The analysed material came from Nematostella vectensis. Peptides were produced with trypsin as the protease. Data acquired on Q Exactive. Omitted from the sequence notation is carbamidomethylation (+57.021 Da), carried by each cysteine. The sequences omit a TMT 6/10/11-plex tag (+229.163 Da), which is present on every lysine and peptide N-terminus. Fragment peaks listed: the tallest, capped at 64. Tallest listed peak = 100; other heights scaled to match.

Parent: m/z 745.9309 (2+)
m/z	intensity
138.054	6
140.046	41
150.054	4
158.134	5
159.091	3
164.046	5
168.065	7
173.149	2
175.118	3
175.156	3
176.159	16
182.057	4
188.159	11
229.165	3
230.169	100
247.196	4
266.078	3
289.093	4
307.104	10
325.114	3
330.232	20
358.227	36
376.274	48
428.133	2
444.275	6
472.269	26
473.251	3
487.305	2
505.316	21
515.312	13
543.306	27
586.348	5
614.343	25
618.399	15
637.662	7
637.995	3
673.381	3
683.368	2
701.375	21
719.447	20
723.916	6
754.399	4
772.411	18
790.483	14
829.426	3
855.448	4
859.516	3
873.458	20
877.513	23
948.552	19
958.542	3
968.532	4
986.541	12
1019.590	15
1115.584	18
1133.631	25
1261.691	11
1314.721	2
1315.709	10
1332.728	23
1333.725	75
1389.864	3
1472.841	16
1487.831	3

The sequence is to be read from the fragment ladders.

Precursor m/z 745.9309 at 2+ works out to 1489.847 Da neutral mass.

From the C-terminus, the y series, with water plus one proton (19.018) as its origin:
y1 376.274: +357.256 = K(+229.16)
y2 505.316: +129.042 = E
y3 618.399: +113.083 = L/I
y4 719.447: +101.048 = T
y5 790.483: +71.036 = A
y6 877.513: +87.030 = S
y7 948.552: +71.039 = A
y8 1019.590: +71.038 = A
y9 1133.631: +114.041 = N
The whole peptide (MH+) lies 357.22 above the last y ion, matching Q with the terminal +229.16

Reading the b ions from the N-terminus, with a proton (1.007) as the start:
b1 358.227: +357.220 = Q with the terminal +229.16
b2 472.269: +114.042 = N
b3 543.306: +71.037 = A
b4 614.343: +71.037 = A
b5 701.375: +87.032 = S
b6 772.411: +71.036 = A
b7 873.458: +101.047 = T
b8 986.541: +113.083 = L/I
b9 1115.584: +129.043 = E
Step from the last b ion to MH+ less water: 357.26 = K(+229.16)

The matched peptide reads QNAASATLEK and has a calculated mass of 1489.851 Da. The steps do not tell L from I, so the letters chosen there are not shown by the ladders.

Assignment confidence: 99%
Assigned peaks:
- cleaved tag, 230.169
- y1, 376.274
- b1, 358.227
- b3, 543.306
- b2, 472.269
- b4, 614.343
- y9, 1133.631
- y6, 877.513
- b5, 701.375
- y2, 505.316
- a1, 330.232
- b7, 873.458
- y4, 719.447
- y7, 948.552
- b6, 772.411
- b9, 1115.584
- y3, 618.399
- y8, 1019.590
- y5, 790.483
- a3, 515.312
- b8, 986.541
- a2, 444.275
- a4, 586.348
- b7-H2O, 855.448
- b8-H2O, 968.532
- b6-H2O, 754.399
- a8, 958.542
- a5, 673.381
- b5-H2O, 683.368
- y2-H2O, 487.305